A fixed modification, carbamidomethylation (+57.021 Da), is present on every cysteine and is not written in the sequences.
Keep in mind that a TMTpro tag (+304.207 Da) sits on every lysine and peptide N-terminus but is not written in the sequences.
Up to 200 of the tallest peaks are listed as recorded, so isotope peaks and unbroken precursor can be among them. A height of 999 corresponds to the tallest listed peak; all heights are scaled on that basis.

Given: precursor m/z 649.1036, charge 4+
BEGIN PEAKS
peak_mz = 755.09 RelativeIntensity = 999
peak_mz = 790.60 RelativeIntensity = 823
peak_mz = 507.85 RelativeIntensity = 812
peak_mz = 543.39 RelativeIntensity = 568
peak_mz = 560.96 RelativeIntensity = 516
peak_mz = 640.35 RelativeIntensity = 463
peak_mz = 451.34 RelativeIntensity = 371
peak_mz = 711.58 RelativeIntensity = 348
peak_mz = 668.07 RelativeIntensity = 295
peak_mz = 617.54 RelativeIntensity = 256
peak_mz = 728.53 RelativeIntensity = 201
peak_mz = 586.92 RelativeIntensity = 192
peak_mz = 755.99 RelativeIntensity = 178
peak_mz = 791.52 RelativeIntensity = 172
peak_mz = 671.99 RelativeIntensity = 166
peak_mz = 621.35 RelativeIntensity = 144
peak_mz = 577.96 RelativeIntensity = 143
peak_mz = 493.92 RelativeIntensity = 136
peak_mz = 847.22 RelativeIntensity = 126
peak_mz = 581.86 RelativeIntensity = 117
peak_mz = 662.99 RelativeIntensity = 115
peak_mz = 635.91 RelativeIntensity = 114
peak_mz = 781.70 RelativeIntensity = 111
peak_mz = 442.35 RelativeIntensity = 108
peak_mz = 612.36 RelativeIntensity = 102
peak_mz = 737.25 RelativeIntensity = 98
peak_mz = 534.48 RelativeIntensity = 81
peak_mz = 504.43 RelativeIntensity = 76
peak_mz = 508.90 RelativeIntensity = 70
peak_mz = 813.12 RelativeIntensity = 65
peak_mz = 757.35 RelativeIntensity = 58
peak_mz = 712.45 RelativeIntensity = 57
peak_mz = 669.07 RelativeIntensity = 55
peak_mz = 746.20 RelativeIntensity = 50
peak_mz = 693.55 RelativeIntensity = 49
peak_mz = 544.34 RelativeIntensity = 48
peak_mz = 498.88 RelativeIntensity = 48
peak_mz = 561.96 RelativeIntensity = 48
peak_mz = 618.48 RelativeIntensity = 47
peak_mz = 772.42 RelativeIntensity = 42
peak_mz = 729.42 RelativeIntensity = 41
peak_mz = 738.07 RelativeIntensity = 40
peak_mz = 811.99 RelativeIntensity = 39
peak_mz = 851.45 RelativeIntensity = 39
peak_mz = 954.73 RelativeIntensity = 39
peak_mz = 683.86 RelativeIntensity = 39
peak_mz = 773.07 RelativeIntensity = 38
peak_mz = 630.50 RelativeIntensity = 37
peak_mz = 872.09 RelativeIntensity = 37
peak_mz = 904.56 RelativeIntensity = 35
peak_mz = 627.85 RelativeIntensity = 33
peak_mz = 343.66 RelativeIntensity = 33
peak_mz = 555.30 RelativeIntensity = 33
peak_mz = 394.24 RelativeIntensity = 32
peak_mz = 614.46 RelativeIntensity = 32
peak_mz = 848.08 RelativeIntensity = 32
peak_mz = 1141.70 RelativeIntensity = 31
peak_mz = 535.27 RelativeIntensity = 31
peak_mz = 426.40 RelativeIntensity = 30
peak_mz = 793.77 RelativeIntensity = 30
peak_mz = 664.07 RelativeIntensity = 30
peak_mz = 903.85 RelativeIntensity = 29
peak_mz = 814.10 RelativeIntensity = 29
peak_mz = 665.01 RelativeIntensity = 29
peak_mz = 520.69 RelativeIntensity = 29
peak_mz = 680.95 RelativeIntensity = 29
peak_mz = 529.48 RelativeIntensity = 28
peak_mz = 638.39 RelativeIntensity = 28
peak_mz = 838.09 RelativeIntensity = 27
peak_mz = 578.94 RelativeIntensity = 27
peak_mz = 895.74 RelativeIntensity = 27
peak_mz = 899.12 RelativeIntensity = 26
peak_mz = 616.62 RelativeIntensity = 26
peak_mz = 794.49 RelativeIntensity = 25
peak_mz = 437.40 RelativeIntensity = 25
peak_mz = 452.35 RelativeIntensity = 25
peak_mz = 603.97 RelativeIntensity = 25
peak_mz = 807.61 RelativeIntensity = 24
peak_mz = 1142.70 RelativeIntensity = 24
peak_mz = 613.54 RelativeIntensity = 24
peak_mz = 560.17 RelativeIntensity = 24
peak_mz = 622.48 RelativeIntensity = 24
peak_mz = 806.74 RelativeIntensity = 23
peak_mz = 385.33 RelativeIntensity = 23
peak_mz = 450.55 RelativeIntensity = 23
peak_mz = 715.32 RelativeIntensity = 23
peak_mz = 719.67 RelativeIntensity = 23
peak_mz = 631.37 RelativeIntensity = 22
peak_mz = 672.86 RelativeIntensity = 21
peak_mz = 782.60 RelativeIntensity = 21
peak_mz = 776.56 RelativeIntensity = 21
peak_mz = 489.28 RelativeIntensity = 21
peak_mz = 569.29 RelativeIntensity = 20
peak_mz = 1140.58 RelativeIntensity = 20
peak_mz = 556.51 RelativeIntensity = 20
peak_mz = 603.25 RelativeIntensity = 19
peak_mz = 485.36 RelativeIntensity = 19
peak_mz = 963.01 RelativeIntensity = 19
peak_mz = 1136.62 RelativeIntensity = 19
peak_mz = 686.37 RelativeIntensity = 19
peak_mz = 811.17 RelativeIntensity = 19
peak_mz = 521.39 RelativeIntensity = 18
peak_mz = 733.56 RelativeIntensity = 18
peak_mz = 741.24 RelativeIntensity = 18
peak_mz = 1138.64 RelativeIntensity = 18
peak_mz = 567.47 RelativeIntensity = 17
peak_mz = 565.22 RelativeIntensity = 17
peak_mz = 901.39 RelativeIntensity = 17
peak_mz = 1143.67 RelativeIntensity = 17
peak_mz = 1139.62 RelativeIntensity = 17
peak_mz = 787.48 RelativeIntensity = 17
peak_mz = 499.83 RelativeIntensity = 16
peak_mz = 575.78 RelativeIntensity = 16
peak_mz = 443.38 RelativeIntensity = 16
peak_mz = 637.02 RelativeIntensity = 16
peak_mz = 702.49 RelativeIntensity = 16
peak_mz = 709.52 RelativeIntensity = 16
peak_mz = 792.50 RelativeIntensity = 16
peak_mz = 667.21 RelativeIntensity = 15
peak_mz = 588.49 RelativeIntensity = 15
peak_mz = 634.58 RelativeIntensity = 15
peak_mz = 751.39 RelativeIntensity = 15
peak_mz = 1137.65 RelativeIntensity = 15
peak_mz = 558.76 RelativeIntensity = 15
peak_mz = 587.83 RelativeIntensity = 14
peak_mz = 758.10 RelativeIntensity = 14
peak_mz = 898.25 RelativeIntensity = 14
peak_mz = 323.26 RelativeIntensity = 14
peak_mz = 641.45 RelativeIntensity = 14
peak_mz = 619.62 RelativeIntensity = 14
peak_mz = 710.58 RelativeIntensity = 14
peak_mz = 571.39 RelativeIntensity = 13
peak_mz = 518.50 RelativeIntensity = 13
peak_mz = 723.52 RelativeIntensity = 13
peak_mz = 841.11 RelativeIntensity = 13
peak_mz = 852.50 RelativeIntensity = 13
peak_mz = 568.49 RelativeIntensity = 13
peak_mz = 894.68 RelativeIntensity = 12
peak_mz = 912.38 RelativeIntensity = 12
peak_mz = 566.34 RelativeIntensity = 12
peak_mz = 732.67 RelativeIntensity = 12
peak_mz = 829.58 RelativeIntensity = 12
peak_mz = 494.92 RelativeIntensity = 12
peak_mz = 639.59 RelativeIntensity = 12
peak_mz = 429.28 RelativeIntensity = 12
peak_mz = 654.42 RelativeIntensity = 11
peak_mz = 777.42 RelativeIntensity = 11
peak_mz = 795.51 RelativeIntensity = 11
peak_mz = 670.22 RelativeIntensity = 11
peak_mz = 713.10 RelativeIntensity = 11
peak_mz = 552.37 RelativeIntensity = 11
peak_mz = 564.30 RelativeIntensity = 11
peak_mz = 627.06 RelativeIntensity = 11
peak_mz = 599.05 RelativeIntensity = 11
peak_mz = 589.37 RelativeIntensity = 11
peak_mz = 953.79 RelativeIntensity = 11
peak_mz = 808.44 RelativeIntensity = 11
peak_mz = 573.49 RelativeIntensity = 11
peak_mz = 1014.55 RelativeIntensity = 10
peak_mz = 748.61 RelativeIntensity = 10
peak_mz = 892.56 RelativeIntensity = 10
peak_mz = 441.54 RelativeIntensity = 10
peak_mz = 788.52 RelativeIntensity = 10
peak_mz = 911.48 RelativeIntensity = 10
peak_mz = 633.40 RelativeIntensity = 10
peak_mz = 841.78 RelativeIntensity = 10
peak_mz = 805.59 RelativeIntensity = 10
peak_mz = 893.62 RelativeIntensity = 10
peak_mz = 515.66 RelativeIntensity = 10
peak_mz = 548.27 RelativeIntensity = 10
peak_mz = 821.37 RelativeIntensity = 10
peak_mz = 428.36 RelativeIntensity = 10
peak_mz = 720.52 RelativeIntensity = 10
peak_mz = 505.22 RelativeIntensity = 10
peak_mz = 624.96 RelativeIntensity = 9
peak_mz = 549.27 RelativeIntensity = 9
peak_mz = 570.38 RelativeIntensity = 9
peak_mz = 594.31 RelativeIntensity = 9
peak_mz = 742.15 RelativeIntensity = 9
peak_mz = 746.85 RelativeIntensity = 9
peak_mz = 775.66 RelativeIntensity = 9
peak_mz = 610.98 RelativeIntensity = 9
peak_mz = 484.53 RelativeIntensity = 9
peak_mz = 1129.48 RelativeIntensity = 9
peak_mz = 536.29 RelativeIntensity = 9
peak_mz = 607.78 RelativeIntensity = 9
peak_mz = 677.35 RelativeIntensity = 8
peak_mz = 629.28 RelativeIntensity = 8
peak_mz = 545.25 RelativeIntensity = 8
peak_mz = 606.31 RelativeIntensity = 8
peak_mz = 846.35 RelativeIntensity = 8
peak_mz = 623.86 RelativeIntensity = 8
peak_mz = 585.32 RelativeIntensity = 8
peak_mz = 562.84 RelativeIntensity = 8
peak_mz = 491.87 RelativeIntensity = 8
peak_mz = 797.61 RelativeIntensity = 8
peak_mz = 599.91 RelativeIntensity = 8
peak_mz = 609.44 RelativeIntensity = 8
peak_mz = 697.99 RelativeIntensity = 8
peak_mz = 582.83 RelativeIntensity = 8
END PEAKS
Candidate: HEDTNLASSTIIRPGMDK - 0.99
Modifications: only the fixed ones | Calculated monoisotopic mass: 2592.3827 Da | Precursor error: +1.0 ppm | Explained intensity: 56% | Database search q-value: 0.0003 | Species: Homo sapiens
Interpreted peaks: 442.35 -> b1; 443.38 -> b1+i; 451.34 -> y1; 452.35 -> y1+i; 507.85 -> b6(2+); 543.39 -> a2 or b7(2+); 560.96 -> y7(2+); 581.86 -> b13(3+); 586.92 -> b8(2+); 617.54 -> y8(2+); 621.35 -> b9-H2O(2+); 668.07 -> y9(2+); 671.99 -> b10-H2O(2+); 711.58 -> y10(2+); 728.53 -> b11-H2O(2+); 737.25 -> b11(2+) or y4-NH3; 755.09 -> y11(2+); 781.70 -> y12-H2O(2+); 790.60 -> y12(2+); 847.22 -> y13(2+); 851.45 -> y5; 852.50 -> y5+i

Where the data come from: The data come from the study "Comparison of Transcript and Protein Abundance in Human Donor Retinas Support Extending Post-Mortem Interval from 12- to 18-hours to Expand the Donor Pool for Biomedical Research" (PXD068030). Organism: Homo sapiens. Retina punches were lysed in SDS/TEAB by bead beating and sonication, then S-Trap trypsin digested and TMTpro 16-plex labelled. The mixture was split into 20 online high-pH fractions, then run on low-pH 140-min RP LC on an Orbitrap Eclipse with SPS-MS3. Conditions of this sample: material: retina (macular punch inferior to fovea); mixed in multiplex: post-mortem interval 12 h and 18 h, 7 donors; fraction: high pH fraction 25% acetonitrile. Digestion was done with trypsin. Setup: Orbitrap Eclipse, CID. Low-resolution MS/MS; allow 0.5 m/z on fragment masses.